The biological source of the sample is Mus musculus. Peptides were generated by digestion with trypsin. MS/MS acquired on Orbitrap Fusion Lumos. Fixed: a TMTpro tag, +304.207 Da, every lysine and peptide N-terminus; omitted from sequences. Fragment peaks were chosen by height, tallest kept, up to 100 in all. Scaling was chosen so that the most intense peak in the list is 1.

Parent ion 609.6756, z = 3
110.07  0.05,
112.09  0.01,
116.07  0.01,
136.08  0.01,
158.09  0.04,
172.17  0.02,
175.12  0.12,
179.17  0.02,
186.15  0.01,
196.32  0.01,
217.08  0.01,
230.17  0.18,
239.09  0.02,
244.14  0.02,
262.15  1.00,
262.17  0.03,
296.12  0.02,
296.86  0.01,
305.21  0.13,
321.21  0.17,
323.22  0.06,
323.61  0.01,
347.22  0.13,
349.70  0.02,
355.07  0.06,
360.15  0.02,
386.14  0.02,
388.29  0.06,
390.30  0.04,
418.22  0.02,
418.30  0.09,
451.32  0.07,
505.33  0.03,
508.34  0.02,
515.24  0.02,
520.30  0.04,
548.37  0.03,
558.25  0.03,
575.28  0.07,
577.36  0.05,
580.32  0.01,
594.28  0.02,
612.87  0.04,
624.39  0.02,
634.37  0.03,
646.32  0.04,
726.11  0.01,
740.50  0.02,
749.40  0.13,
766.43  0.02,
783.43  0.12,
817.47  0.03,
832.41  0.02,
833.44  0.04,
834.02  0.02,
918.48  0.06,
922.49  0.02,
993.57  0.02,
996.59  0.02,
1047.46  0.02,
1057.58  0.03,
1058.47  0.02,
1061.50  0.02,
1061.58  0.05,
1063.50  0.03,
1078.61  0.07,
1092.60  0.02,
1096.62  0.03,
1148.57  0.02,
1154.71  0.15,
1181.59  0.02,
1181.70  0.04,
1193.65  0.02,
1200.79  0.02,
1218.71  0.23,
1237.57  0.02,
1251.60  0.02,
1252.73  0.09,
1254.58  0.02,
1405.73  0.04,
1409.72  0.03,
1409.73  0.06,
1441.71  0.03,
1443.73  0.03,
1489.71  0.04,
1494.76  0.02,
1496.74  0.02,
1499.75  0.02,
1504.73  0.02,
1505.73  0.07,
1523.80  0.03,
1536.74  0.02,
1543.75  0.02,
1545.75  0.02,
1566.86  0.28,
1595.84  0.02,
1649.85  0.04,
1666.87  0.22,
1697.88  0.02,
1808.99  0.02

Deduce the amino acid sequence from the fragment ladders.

The 3+ precursor at m/z 609.6756 corresponds to a neutral mass of 1826.005 Da.

Here is the y series, read from the C-terminus and starting from water plus a proton (19.018):
y1 175.12: +156.10 = R
y2 262.15: +87.03 = S
y? 575.28: +313.13 = unidentified residues
y? 646.32: +71.04 = A
y? 1078.61: +432.29 = K(+304.21)
y? 1193.65: +115.04 = D
y? 1409.72: +216.07 = a gap (could be D + T, or E + S, in either order)
How far from the last y ion to MH+? 417.29 = L/I with the terminal +304.21

b series, N-terminal residue first, counted from a proton (1.007):
b1 418.30: +417.29 = L/I with the terminal +304.21
b2 505.33: +87.03 = S
b3 634.37: +129.04 = E
b4 749.40: +115.03 = D
b5 1181.70: +432.30 = K(+304.21)
b6 1252.73: +71.03 = A

Combined: LSEDKA[313.13 Da]SR. These steps give only the mass of each gap. Each L may be isoleucine.

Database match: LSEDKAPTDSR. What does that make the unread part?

Gap 313.13 -> PTD (313.127)
The peptide's calculated mass is 1826.003 Da.

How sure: almost certain
Peak labels: 175.12 = y1, 262.15 = y2, 575.28 = y5, 646.32 = y6, 1078.61 = y7, 1193.65 = y8, 1409.72 = y10, 418.30 = b1, 505.33 = b2, 634.37 = b3, 749.40 = b4, 1181.70 = b5, 1252.73 = b6, 783.43 = b9²⁺, 158.09 = y1-NH3, 244.14 = y2-H2O, 360.15 = y3-NH3, 558.25 = y5-NH3, 1061.58 = y7-NH3, 390.30 = a1, 112.09 = imm R-NH3, 305.21 = intact tag